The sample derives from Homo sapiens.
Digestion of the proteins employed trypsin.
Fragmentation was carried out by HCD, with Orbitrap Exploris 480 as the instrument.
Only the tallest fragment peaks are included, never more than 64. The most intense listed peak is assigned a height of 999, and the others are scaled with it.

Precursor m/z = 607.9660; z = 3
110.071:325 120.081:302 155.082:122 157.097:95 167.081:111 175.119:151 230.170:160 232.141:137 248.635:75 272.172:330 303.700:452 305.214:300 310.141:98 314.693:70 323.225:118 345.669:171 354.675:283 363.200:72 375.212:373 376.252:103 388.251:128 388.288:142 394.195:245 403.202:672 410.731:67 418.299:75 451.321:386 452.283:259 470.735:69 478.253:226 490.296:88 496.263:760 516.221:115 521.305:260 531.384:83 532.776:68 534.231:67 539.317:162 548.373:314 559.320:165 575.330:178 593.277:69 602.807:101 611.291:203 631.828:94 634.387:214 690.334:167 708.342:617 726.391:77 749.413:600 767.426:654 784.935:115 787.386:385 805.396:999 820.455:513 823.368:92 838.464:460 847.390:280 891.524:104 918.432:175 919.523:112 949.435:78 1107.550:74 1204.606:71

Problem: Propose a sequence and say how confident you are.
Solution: [TMTpro]-FS[Phospho]LDAVPPDHSPR
Match confidence: confident, 99%

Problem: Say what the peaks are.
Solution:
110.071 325 immonium H
120.081 302 immonium F
155.082 122 n/a
157.097 95 n/a
167.081 111 n/a
175.119 151 y1
230.170 160 n/a
232.141 137 n/a
248.635 75 y4²⁺
272.172 330 y2
303.700 452 n/a
305.214 300 intact tag
310.141 98 int(PPD)
314.693 70 n/a
323.225 118 n/a
345.669 171 y6-H2O²⁺
354.675 283 y6²⁺
363.200 72 n/a
375.212 373 n/a
376.252 103 n/a
388.251 128 n/a
388.288 142 n/a
394.195 245 y7-H2O²⁺
403.202 672 y7²⁺
410.731 67 n/a
418.299 75 n/a
451.321 386 n/a
452.283 259 b1
470.735 69 n/a
478.253 226 y4-H2O
490.296 88 n/a
496.263 760 y4
516.221 115 n/a
521.305 260 b2-H3PO4
531.384 83 n/a
532.776 68 n/a
534.231 67 int(PPDHS)
539.317 162 n/a
548.373 314 n/a
559.320 165 n/a
575.330 178 n/a
593.277 69 y5-H2O
602.807 101 n/a
611.291 203 y5
631.828 94 n/a
634.387 214 b3-H3PO4
690.334 167 y6-H2O
708.342 617 y6
726.391 77 n/a
749.413 600 b4-H3PO4
767.426 654 n/a
784.935 115 n/a
787.386 385 y7-H2O
805.396 999 y7
820.455 513 b5-H3PO4
823.368 92 n/a
838.464 460 n/a
847.390 280 b4
891.524 104 n/a
918.432 175 b5
919.523 112 b6-H3PO4
949.435 78 n/a
1107.550 74 n/a
1204.606 71 n/a